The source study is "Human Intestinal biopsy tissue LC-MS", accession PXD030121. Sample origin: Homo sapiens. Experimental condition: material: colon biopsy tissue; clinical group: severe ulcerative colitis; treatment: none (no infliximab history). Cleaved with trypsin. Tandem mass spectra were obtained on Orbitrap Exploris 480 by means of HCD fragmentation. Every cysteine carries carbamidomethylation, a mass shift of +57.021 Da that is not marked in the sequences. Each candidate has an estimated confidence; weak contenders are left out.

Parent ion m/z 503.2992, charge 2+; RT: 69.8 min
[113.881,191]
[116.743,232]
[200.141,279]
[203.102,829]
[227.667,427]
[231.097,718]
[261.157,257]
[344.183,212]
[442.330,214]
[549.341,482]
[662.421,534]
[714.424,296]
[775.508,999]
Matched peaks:
  549.341 y5
  662.421 y6 +I
  775.508 y7 +L
  231.097 b2 +TE
  344.183 b3 +L
  200.141 y2-18
  203.102 a2
Suggested sequence: TELIFALAK
Estimated probability: 0.75
Other candidates: TELLFAALK (prob. 0.05); none of these (prob. 0.20)
The evidence is split between these peptides.